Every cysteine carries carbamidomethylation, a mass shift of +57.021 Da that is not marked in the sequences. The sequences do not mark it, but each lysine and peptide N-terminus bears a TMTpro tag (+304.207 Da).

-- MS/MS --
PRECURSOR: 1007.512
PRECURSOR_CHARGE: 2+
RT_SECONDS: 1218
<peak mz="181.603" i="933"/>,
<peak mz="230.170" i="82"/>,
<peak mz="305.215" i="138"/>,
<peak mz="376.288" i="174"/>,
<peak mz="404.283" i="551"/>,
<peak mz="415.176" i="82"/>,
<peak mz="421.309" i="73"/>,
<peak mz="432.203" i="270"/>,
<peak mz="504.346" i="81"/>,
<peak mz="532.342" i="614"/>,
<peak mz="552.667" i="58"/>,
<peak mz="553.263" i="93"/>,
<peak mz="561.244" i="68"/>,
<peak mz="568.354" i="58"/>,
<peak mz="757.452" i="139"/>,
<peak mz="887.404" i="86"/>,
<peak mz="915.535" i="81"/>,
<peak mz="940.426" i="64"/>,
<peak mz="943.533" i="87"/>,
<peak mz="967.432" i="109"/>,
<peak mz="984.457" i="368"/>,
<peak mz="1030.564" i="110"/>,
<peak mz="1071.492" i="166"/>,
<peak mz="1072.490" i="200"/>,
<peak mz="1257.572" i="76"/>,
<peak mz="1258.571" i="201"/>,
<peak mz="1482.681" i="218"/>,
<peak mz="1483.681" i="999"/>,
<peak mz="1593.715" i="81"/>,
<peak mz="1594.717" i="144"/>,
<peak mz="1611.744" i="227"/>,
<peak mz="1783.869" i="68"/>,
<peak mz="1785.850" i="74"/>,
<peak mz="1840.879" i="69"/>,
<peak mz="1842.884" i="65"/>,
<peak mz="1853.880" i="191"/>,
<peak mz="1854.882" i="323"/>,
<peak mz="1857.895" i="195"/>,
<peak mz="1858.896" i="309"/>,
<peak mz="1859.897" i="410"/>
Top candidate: VQPQWSPPAGTEPCR
Confidence: very strong
PTMs: only the fixed ones
Elemental formula: C82[13C]7H137N23[15N]2O26S
Monoisotopic mass: 2013.0063 Da
Explained intensity: 47%
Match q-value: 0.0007
Protein: Cysteine--tRNA ligase, cytoplasmic (Cars1, Q9ER72)
Matched peaks: 305.22 whole tag, 376.29 a1, 404.28 b1, 415.18 y3-NH3, 432.20 y3, 504.35 a2, 532.34 b2, 553.26 internal-PPAGTE, 561.24 y4, 757.45 b4, 887.40 y8, 915.54 a5, 943.53 b5, 967.43 y9-NH3, 984.46 y9, 1030.56 b6, 1071.49 y10, 1072.49 y10 iso1, 1257.57 y11, 1482.68 y13, 1593.72 y14-NH3, 1594.72 y14-NH3 iso1

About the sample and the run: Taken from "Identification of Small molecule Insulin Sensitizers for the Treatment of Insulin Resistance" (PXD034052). The sample analysed here came from Mus musculus. Conditions of this sample: multiplex: pooled TMTpro-16plex channels of mixed experimental conditions. Proteolytic enzyme: trypsin. Instrument used: Orbitrap Eclipse. Fragmentation used: HCD.